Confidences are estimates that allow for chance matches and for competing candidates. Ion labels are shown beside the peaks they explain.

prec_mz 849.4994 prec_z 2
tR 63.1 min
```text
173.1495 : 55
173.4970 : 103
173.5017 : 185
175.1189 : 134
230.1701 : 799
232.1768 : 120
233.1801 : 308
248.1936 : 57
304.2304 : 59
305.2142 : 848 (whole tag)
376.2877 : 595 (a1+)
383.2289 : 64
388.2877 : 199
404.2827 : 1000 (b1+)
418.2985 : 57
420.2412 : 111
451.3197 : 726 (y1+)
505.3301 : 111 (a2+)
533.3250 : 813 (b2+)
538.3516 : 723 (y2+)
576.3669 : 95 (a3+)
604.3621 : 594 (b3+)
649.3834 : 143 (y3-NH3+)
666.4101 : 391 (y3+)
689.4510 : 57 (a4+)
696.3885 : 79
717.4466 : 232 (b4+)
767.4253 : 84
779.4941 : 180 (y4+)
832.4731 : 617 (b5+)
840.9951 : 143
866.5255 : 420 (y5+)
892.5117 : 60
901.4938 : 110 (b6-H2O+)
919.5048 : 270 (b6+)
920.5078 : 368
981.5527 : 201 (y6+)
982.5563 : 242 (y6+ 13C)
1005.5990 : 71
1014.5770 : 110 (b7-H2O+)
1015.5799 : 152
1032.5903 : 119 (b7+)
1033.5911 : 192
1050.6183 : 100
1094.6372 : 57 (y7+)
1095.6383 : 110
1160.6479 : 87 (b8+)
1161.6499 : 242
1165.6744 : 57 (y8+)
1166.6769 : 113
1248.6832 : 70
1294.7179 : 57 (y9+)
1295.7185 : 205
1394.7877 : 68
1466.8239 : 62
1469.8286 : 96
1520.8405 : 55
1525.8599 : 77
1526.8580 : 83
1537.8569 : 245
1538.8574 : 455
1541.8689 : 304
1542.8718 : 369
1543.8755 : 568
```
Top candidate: [TMTpro]-VEALDSLQSK[TMTpro] 99%
Formula: C62[13C]14H130N14[15N]4O24 | Calculated mass: 1696.9856 Da | Backbone bonds with an ion: 9 of 9 | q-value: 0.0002 | Organism: Rattus norvegicus

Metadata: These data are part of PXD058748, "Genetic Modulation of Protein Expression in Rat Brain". Taxon: Rattus norvegicus. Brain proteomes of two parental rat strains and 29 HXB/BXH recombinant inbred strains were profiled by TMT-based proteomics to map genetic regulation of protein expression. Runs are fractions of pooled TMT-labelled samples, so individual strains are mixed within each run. Conditions of this sample: material: whole brain. Protease: trypsin. Tandem mass spectra were obtained on Orbitrap Fusion by means of HCD fragmentation.